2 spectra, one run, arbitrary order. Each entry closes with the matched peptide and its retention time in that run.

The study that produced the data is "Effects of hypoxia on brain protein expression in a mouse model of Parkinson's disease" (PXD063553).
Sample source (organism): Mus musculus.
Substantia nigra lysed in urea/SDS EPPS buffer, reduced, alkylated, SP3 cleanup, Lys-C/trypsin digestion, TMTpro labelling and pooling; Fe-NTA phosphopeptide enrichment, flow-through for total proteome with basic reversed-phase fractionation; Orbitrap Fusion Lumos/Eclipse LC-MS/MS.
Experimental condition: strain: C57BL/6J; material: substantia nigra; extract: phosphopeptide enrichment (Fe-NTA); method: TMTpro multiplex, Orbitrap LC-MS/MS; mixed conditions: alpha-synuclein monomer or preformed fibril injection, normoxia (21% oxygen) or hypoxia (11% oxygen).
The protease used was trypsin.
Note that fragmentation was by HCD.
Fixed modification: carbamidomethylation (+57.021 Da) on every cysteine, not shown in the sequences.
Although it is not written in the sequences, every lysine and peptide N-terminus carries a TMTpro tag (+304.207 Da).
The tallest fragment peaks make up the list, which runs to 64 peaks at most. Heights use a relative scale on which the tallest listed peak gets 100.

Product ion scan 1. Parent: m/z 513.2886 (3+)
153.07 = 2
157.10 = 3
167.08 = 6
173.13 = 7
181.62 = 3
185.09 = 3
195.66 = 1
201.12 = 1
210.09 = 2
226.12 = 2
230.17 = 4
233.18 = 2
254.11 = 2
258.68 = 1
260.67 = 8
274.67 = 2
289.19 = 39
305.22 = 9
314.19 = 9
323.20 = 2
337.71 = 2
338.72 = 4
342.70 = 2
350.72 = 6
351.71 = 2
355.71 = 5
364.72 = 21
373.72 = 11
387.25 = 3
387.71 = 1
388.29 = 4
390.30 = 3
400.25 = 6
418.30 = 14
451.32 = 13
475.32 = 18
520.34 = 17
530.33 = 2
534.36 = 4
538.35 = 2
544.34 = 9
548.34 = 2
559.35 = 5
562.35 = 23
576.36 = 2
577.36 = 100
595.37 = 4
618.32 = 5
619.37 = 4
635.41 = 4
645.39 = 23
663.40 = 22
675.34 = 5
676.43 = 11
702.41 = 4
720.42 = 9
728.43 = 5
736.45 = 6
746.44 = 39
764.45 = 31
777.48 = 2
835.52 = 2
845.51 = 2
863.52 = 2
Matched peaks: y(1) = 451.32, y(2) = 618.32, y(3) = 675.34, y(4)^2+ = 387.71, b(1) = 418.30, b(2) = 475.32, b(3) = 562.35, b(4) = 663.40, b(5) = 764.45, b(6) = 863.52, y(2)-H3PO4 = 520.34, y(2)-H3PO4^2+ = 260.67, y(3)-H3PO4 = 577.36, y(3)-H3PO4^2+ = 289.19, y(4)-H3PO4 = 676.43, y(4)-H3PO4^2+ = 338.72, y(5)-H3PO4 = 777.48, b(3)-H2O = 544.34, b(4)-H2O = 645.39, b(5)-H2O = 746.44, b(6)-H2O = 845.51, a(1) = 390.30, a(3) = 534.36, a(4) = 635.41, a(5) = 736.45, a(6) = 835.52, int(VG) = 157.10, int(TV-CO) = 173.13, int(TV) = 201.12, tag ion = 305.22
Call: LGSTTVGS[Phospho]K
Reliability: 0.99
Could also be: none found
Retention time: 38.6 min

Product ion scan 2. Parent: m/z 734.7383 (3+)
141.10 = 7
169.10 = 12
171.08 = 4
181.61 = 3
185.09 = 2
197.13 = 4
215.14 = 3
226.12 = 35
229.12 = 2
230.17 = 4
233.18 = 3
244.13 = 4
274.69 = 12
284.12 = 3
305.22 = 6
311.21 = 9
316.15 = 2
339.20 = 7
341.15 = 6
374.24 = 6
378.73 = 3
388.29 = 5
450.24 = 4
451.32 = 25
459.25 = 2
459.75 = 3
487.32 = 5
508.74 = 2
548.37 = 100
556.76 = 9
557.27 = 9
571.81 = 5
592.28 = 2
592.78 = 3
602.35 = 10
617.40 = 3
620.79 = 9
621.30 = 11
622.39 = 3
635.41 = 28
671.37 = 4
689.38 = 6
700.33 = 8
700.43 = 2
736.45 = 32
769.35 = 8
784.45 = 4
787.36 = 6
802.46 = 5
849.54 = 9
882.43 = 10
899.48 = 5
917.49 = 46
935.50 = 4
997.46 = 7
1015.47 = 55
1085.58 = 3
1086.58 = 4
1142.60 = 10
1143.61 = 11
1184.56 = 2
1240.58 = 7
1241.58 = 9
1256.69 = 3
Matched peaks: y(1) = 451.32, y(2) = 548.37, y(2)^2+ = 274.69, y(3) = 635.41, y(4) = 736.45, y(5) = 849.54, b(3) = 700.33, b(4) = 787.36, b(6) = 1015.47, b(9) = 1240.58, y(3)-H2O = 617.40, b(2)-H3PO4 = 487.32, b(3)-H3PO4 = 602.35, b(4)-H3PO4 = 689.38, b(4)-H2O = 769.35, b(5)-H3PO4 = 802.46, b(5)-H2O = 882.43, b(6)-H3PO4 = 917.49, b(6)-H2O = 997.46, b(8)-H3PO4 = 1085.58, b(9)-H3PO4 = 1142.60, int(PA-CO) = 141.10, int(PA) = 169.10, int(SP) = 185.09, int(LT-H2O) = 197.13, int(LT) = 215.14, int(PAG) = 226.12, int(LD) = 229.12, int(DPA) = 284.12, int(LDS) = 316.15, int(PAGL) = 339.20, int(DPAG) = 341.15, tag ion = 305.22, b(8)-H3PO4 13C = 1086.58, b(9)-H3PO4 13C = 1143.61, b(9) 13C = 1241.58
Call: S[Phospho]LDSLDPAGLLTSPK
Reliability: 0.99
Could also be: none found
Retention time: 94.0 min